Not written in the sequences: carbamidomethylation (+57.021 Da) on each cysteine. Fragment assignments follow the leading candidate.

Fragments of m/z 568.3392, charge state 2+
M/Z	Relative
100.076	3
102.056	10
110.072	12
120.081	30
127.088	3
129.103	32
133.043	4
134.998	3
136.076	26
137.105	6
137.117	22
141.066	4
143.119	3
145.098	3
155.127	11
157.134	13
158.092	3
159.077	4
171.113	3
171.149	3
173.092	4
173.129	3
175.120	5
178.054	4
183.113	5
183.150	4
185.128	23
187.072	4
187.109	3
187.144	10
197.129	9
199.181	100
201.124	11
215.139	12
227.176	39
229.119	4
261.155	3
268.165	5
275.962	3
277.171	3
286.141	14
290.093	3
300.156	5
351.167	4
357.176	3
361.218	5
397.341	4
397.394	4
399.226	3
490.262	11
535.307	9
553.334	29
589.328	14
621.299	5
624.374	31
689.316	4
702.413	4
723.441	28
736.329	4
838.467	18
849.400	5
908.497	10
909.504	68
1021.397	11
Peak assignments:
m/z 185.128: y1 +R(+10)
m/z 553.334: y5
m/z 277.171: y5++
m/z 624.374: y6 +A
m/z 723.441: y7 +V
m/z 909.504: y9 +AD
m/z 227.176: b2 +LI
m/z 838.467: b9
m/z 268.165: y5-H2O++
m/z 199.181: a2
m/z 141.066: int. SA-H2O
m/z 143.119: int. VA-CO
m/z 159.077: int. SA
m/z 171.113: int. VA
m/z 187.072: int. AD
m/z 286.141: int. ADV
m/z 300.156: int. IAD
m/z 357.176: int. ADVA
m/z 399.226: int. IADV
Proposed sequence: LIADVAPSAIR(+10)
Certainty: 0.99
Monoisotopic mass: 1134.6636 Da
Backbone bonds with an ion: 6 of 10
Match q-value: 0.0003
From protein: Flap endonuclease 1 (FEN1, P39748)
Residues: 9-19
Observed mass: 1134.664 Da

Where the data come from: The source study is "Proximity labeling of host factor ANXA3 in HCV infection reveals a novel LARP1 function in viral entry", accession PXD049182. Experimental condition: organism: Homo sapiens; hepatitis C virus; strain: Huh7.5; material: cell lysate streptavidin pull-down; extract: biotinylated proteins, streptavidin enrichment, in-gel trypsin digest. Peptides were produced with trypsin as the protease. The peptide ions were fragmented by HCD; the mass spectrometer was Q Exactive.